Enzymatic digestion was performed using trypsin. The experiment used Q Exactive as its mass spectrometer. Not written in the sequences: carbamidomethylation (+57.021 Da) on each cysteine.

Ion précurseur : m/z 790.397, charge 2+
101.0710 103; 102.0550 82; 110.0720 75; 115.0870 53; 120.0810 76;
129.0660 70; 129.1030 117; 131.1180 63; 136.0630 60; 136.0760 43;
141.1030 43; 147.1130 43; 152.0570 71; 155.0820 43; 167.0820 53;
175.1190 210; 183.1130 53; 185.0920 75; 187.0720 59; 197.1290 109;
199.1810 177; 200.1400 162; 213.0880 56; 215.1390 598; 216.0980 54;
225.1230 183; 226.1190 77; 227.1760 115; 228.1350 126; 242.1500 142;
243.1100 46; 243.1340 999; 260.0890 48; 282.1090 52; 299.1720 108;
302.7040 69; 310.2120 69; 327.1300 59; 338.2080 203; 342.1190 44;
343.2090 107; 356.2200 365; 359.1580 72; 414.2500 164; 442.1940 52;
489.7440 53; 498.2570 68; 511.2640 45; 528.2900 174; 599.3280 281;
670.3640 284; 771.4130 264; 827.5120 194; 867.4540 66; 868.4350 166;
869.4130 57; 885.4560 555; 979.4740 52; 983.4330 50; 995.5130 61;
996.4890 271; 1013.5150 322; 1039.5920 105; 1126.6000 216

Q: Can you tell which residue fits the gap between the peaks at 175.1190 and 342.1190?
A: They sit 167.0000 apart, and that matches serine (S) with phosphorylation (residue mass 166.9984).

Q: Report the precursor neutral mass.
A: 1578.779 Da; that is (m/z − 1.00728) times 2.

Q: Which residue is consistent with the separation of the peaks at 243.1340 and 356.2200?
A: The two peaks differ by 113.0860; this matches leucine or isoleucine (L/I), residue mass 113.0841.

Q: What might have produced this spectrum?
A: ELLLQNTAANAVS(+79.97)R, high, 99%

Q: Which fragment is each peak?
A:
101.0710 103 imm. Q; 102.0550 82 a1+; 110.0720 75 none; 115.0870 53 none; 120.0810 76 none;
129.0660 70 none; 129.1030 117 none; 131.1180 63 none; 136.0630 60 none; 136.0760 43 none;
141.1030 43 none; 147.1130 43 none; 152.0570 71 none; 155.0820 43 none; 167.0820 53 none;
175.1190 210 y1+; 183.1130 53 none; 185.0920 75 none; 187.0720 59 none; 197.1290 109 none;
199.1810 177 int(LL-CO); 200.1400 162 none; 213.0880 56 none; 215.1390 598 a2+; 216.0980 54 int(NT);
225.1230 183 b2-H2O+; 226.1190 77 none; 227.1760 115 int(LL); 228.1350 126 none; 242.1500 142 int(LQ);
243.1100 46 int(QN); 243.1340 999 b2+; 260.0890 48 none; 282.1090 52 none; 299.1720 108 none;
302.7040 69 none; 310.2120 69 none; 327.1300 59 none; 338.2080 203 b3-H2O+; 342.1190 44 y2+;
343.2090 107 y3-H3PO4+; 356.2200 365 b3+; 359.1580 72 none; 414.2500 164 y4-H3PO4+; 442.1940 52 none;
489.7440 53 none; 498.2570 68 none; 511.2640 45 none; 528.2900 174 y5-H3PO4+; 599.3280 281 y6-H3PO4+;
670.3640 284 y7-H3PO4+; 771.4130 264 y8-H3PO4+; 827.5120 194 none; 867.4540 66 none; 868.4350 166 none;
869.4130 57 none; 885.4560 555 y9-H3PO4+; 979.4740 52 none; 983.4330 50 y9+; 995.5130 61 none;
996.4890 271 none; 1013.5150 322 y10-H3PO4+; 1039.5920 105 none; 1126.6000 216 y11-H3PO4+

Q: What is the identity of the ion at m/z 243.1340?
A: m/z 243.1340 is b2+: the first 2 residues (EL), charge 1+.

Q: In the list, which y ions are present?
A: y1, y2 and y9.

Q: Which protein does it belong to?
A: Uncharacterized protein (NCU01487, Q7RXU5), residues 192 to 205.

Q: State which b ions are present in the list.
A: b2 and b3.